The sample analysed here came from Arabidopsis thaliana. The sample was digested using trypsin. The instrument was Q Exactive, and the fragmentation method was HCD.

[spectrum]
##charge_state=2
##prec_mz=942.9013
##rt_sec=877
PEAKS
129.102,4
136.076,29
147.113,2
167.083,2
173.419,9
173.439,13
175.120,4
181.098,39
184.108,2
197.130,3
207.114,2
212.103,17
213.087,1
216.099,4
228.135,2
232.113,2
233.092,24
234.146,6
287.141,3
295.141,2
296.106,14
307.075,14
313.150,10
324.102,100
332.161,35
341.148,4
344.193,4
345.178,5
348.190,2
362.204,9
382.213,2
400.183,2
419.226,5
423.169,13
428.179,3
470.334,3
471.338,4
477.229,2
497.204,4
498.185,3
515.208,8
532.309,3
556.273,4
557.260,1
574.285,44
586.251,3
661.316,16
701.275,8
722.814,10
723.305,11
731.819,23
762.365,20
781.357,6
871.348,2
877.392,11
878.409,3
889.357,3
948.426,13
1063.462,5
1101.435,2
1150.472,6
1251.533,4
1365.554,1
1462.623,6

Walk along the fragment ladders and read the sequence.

The 2+ precursor at m/z 942.9013 corresponds to a neutral mass of 1883.788 Da.

From the C-terminus, the y series, with water plus one proton (19.018) as its origin:
y1 147.113: +128.095 = K
y2 234.146: +87.033 = S
y3 362.204: +128.058 = Q
y4 477.229: +115.025 = D
y5 574.285: +97.056 = P
y6 661.316: +87.031 = S
y7 762.365: +101.049 = T
y8 877.392: +115.027 = D
y9 948.426: +71.034 = A
y10 1063.462: +115.036 = D
y12 1251.533: +188.071 = a gap that could be G + M, or S + T
y14 1462.623: +211.090 = a gap that could be N + P
Difference between MH+ and the last y ion: 422.17 = an unread stretch

Reading the b ions from the N-terminus, with a proton (1.007) as the start:
b2 324.102: +323.095 = a gap that could be C(+57.02) + Y
b3 423.169: +99.067 = V

What the steps support is (323.095 Da)V(211.090 Da)(188.071 Da)DADTSPDQSK; they leave the rest open.

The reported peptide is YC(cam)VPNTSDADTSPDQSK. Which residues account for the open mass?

323.095 = YC(cam) (calculated 323.094)
211.090 = PN (calculated 211.096)
188.071 = TS (calculated 188.080)
Peptide mass: 1883.784 Da (calculated).

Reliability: 0.99
Marked peaks:
129.102	y(1)-H2O
136.076	imm(Y)
147.113	y(1)
184.108	int PN-CO
197.130	int VP
212.103	int PN
213.087	int PD
216.099	int NT
234.146	y(2)
295.141	int PNT-H2O
296.106	a(2)
313.150	int PNT
324.102	b(2)
341.148	int PDQ
344.193	y(3)-H2O
345.178	y(3)-NH3
362.204	y(3)
400.183	int PNTS
423.169	b(3)
428.179	int SPDQ
477.229	y(4)
515.208	int PNTSD
556.273	y(5)-H2O
557.260	y(5)-NH3
574.285	y(5)
586.251	int PNTSDA
661.316	y(6)
722.814	y(14)-H2O(2+)
723.305	y(14)-NH3(2+)
731.819	y(14)(2+)
762.365	y(7)
781.357	y(15)(2+)
877.392	y(8)
948.426	y(9)
1063.462	y(10)
1150.472	y(11)
1251.533	y(12)
1462.623	y(14)